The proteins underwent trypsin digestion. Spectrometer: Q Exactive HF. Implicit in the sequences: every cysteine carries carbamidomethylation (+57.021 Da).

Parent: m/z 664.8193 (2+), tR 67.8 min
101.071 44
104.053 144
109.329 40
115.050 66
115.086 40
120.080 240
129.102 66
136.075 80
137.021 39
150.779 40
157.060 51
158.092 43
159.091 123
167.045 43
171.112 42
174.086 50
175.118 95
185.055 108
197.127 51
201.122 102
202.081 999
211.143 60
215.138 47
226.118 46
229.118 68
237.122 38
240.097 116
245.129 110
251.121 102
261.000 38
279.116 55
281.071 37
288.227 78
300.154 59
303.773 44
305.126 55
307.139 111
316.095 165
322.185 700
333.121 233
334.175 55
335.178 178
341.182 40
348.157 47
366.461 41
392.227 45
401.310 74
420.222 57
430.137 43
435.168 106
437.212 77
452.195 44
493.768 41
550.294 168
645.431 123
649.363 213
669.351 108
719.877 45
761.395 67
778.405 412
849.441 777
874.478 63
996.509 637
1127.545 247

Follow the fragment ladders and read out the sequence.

The precursor has m/z 664.8193 and charge 2+, which gives a neutral mass of 1327.624 Da.

y ladder from the C-terminus, baseline water + proton = 19.018:
y1 175.118: +156.100 = R
y2 322.185: +147.067 = F
y3 437.212: +115.027 = D
y4 550.294: +113.082 = L/I
y5 649.363: +99.069 = V
y6 778.405: +129.042 = E
y7 849.441: +71.036 = A
y8 996.509: +147.068 = F
y9 1127.545: +131.036 = M
Intact peptide (MH+) less the final y ion: 201.09 = tentatively N + S, order unknown

Stepping through the b ions from the N-terminus, beginning from a proton (1.007):
b2 202.081: +201.074 = tentatively N + S, order unknown
b3 333.121: +131.040 = M

Combined: [201.074]MFAEVLDFR. These steps give only the mass of each gap. Leu and Ile weigh the same, so both are written L.

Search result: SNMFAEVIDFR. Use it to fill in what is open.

201.074 Da is SN, whose residues add up to 201.075.
The peptide's calculated mass is 1327.623 Da.

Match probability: 99%
Peak labels:
104.05	imm M
120.08	imm F
158.09	y1-NH3+
174.09	a2+
175.12	y1+
185.06	b2-NH3+
201.12	internal-EV-CO
202.08	b2+
229.12	internal-EV
251.12	internal-MF-CO
279.12	internal-MF
300.15	internal-AEV
305.13	a3+
316.10	b3-NH3+
322.19	y2+
333.12	b3+
437.21	y3+
550.29	y4+
649.36	y5+
778.41	y6+
849.44	y7+
996.51	y8+
1127.55	y9+